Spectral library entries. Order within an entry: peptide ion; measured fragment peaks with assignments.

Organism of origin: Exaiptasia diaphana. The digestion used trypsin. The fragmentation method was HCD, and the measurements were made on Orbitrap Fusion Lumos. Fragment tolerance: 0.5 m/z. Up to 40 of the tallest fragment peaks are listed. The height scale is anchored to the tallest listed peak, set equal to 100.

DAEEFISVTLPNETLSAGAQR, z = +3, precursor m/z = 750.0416
120.22	63	imm F
129.16	68	?
130.19	54	?
136.14	74	?
147.11	40	?
159.08	68	a2
175.14	45	y1
183.17	44	?
185.17	39	?
187.15	63	b2
199.19	40	?
200.14	44	?
201.17	75	?
233.16	42	?
235.12	46	?
244.10	50	?
258.18	60	?
263.12	39	?
341.17	54	?
342.16	38	?
383.27	40	?
392.23	50	?
431.26	49	y4
445.24	39	b4
502.33	54	y5
572.39	59	y11++
589.36	94	y6
590.38	41	y6 isotope
628.45	44	?
702.46	59	y7
703.43	44	?
718.47	37	?
803.55	59	y8
894.60	53	?
930.20	69	?
932.56	49	y9
1011.74	51	?
1046.56	43	y10
1143.65	100	y11
1144.61	62	y11 isotope
How sure: very strong